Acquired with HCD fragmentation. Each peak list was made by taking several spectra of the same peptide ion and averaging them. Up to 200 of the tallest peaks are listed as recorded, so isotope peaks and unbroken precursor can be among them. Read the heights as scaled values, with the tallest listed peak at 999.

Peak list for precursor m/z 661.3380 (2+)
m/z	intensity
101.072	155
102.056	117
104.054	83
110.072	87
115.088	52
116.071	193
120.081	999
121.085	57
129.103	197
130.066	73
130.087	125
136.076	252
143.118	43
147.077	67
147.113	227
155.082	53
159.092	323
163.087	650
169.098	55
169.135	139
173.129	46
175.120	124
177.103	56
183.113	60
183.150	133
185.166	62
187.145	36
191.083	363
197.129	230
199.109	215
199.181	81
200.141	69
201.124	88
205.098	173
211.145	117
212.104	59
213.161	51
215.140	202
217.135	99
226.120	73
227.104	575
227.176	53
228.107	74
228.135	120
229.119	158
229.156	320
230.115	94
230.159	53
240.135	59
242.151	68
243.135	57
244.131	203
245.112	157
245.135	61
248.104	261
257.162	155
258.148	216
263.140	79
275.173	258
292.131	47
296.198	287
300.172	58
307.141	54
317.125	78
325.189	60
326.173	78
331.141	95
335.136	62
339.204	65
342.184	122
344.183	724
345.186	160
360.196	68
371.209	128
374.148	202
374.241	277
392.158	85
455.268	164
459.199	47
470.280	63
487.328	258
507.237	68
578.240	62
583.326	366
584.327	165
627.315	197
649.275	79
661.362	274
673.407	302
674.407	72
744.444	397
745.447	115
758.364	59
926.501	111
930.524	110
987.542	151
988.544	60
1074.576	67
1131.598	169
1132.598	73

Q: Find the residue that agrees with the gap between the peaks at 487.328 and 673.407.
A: Peak-to-peak difference 186.079; matches tryptophan (W), residue mass 186.079.

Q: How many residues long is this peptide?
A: A total of 11 residues.

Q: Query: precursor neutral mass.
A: 1320.661 Da, found by subtracting 1.00728 from the m/z and multiplying the difference by 2.

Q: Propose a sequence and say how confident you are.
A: (carb)-FGSGWAWLVQK
Conf.: secure, 99%

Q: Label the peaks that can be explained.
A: 101.072 (Q immonium), 120.081 (F immonium), 121.085 (F immonium 13C), 129.103 (y1-H2O), 130.087 (y1-NH3), 147.113 (y1), 159.092 (W immonium), 163.087 (a1), 185.166 (internal LV-CO), 191.083 (b1), 200.141 (internal VQ-CO), 213.161 (internal LV), 228.135 (internal VQ), 248.104 (b2), 257.162 (y2-H2O), 258.148 (y2-NH3), 275.173 (y2), 300.172 (internal WL), 307.141 (a3), 317.125 (b3-H2O), 331.141 (internal SGW), 335.136 (b3), 371.209 (internal AWL), 374.148 (b4-H2O), 374.241 (y3), 392.158 (b4), 470.280 (internal AWLV), 487.328 (y4), 578.240 (b5), 649.275 (b6), 673.407 (y5), 674.407 (y5 13C), 744.444 (y6), 745.447 (y6 13C), 930.524 (y7), 987.542 (y8), 988.544 (y8 13C), 1074.576 (y9), 1131.598 (y10), 1132.598 (y10 13C)

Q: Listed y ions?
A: y1, y2, y3, y4, y5, y6, y7, y8, y9 and y10.

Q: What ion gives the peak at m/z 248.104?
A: The peak at m/z 248.104 is b2: the first 2 residues (FG), charge 1+.